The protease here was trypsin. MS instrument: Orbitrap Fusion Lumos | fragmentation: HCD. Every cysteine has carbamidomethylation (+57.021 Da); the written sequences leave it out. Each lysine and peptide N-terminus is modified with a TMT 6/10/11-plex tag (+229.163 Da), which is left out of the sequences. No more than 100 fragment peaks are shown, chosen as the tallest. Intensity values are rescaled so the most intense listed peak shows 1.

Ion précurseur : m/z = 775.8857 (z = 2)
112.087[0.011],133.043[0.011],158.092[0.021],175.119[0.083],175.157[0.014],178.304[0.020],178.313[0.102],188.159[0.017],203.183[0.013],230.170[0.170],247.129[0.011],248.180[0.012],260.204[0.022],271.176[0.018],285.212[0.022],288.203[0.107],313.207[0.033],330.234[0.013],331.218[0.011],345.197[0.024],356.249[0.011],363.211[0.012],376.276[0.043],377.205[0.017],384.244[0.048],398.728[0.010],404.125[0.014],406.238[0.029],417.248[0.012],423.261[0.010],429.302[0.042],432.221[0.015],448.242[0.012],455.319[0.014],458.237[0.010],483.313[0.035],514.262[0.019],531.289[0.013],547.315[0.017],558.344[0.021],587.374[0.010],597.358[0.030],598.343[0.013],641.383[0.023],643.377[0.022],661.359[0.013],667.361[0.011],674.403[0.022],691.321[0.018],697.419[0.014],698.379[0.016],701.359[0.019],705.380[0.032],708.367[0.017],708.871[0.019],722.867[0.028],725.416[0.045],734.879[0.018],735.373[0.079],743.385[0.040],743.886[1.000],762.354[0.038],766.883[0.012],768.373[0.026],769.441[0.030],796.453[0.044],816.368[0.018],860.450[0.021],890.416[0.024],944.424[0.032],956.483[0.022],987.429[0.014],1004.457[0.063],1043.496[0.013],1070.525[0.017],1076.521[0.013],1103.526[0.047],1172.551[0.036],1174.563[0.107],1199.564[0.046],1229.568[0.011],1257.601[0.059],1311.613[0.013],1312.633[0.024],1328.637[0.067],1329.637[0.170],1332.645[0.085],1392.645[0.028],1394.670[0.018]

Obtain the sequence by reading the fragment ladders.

With a charge of 2+, the precursor at m/z 775.8857 amounts to 1549.757 Da as a neutral molecule.

y ladder as read from the C-terminus, with water plus a proton (19.018) as the base:
y1 175.119: +156.101 = R
y2 288.203: +113.084 = L/I
y3 417.248: +129.045 = E
y4 531.289: +114.041 = N
y5 691.321: +160.032 = C(+57.02)
y6 762.354: +71.033 = A
y7 890.416: +128.062 = Q
y8 1004.457: +114.041 = N
y9 1103.526: +99.069 = V
y10 1174.563: +71.037 = A
From the last y ion up to MH+: 376.20 = M(+15.99) with the terminal +229.16

b series, N-terminal residue first, counted from a proton (1.007):
b1 377.205: +376.198 = M(+15.99) with the terminal +229.16
b2 448.242: +71.037 = A
b3 547.315: +99.073 = V
b4 661.359: +114.044 = N
b6 860.450: +199.091 = a mass that would fit A + Q

The peptide that matches is M[+15.9949]AVNQACNELR, with a calculated mass of 1549.754 Da. Telling L from I takes more than these masses.

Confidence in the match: high
Fragment ions:
p-CH4SO++ 743.886
tag ion 230.170
y_10 1174.563
y_2 288.203
y_1 175.119
y_8 1004.457
b_2-CH4SO 384.244
y_9 1103.526
b_9-CH4SO 1199.564
b_5-CH4SO 725.416
b_6-CH4SO 796.453
y_6 762.354
b_3-CH4SO 483.313
b_4-CH4SO 597.358
y_7 890.416
b_7-CH4SO 956.483
b_6 860.450
y_1-NH3 158.092
y_4-NH3 514.262
y_5 691.321
y_2-NH3 271.176
b_8-CH4SO 1070.525
b_3 547.315
b_1 377.205
y_8-NH3 987.429
b_4 661.359
y_4 531.289
b_2 448.242
p-H2O++ 766.883
y_3 417.248
immonium C(cam) 133.043
immonium R-NH3 112.087